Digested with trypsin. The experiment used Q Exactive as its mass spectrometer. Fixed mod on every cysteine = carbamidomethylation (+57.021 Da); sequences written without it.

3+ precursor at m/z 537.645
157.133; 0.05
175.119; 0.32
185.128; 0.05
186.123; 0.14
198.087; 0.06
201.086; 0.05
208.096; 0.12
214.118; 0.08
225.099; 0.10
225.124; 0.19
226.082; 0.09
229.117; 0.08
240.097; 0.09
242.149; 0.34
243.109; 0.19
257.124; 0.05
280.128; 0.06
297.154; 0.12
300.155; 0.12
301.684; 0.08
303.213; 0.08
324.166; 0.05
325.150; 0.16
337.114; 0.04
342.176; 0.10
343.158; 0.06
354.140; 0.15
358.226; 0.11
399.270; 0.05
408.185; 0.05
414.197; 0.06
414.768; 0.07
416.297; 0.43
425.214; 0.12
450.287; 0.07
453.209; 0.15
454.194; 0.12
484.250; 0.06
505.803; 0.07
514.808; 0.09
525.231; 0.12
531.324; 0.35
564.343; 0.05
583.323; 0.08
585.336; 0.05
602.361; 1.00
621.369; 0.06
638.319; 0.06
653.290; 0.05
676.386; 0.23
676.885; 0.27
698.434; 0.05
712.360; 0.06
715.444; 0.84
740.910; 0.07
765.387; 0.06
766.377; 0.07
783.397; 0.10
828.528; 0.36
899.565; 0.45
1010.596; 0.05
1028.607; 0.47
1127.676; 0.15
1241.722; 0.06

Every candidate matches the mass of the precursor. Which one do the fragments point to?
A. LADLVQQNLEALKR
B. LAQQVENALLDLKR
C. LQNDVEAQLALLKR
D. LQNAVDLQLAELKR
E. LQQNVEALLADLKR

E; LQQNVEALLADLKR.

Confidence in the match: very high
Ions assigned:
  175.119 y1
  303.213 y2
  416.297 y3
  531.324 y4
  602.361 y5
  301.684 y5^2
  715.444 y6
  358.226 y6^2
  828.528 y7
  414.768 y7^2
  899.565 y8
  450.287 y8^2
  1028.607 y9
  514.808 y9^2
  1127.676 y10
  564.343 y10^2
  1241.722 y11
  621.369 y11^2
  242.149 b2
  484.250 b4
  583.323 b5
  712.360 b6
  783.397 b7
  399.270 y3-NH3
  585.336 y5-NH3
  1010.596 y9-H2O
  505.803 y9-H2O^2
  676.386 y12-H2O^2
  676.885 y12-NH3^2
  740.910 y13-NH3^2
  225.124 b2-NH3
  765.387 b7-H2O
  766.377 b7-NH3
  157.133 int(AL-CO)
  185.128 int(AL)
  186.123 int(NV-CO)
  201.086 int(EA)
  214.118 int(NV)
  229.117 int(VE)
  243.109 int(QN)
  257.124 int(QQ)
  300.155 int(VEA)
  325.150 int(NVE-H2O)
  342.176 int(QNV)
  343.158 int(NVE)
  414.197 int(NVEA)